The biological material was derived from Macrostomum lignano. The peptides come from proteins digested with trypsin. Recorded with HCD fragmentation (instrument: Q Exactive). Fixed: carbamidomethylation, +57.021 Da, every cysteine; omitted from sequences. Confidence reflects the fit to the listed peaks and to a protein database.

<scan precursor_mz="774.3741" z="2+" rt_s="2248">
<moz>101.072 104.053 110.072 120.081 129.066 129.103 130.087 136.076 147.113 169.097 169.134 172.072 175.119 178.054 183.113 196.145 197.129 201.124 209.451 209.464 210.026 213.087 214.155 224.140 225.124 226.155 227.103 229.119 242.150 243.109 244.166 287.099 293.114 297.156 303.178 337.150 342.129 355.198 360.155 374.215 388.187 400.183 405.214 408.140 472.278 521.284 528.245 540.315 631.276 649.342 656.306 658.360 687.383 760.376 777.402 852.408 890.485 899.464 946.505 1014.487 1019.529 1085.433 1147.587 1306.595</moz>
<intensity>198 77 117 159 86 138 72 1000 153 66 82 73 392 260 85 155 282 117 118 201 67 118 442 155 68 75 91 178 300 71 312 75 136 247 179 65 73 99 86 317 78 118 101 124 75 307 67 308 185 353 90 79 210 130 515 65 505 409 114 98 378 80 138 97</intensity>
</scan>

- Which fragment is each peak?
  101.072 -> a1 | 120.081 -> immonium F | 129.103 -> y1-H2O | 130.087 -> y1-NH3 | 136.076 -> immonium Y | 147.113 -> y1 | 214.155 -> a2 | 224.140 -> b2-H2O | 225.124 -> b2-NH3 | 226.155 -> y2-H2O | 242.150 -> b2 | 244.166 -> y2 | 297.156 -> int. PAQ | 342.129 -> int. EDP | 355.198 -> y3-NH3 | 360.155 -> int. PDF | 388.187 -> b3-NH3 | 405.214 -> b3 | 408.140 -> int. YED | 528.245 -> int. PDFPA | 540.315 -> y5 | 631.276 -> b5-H2O | 656.306 -> int. PDFPAQ | 687.383 -> y6 | 899.464 -> y8 | 1014.487 -> y9 | 1306.595 -> y11

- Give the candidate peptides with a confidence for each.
  QLYEDPDFPAQPK [0.99]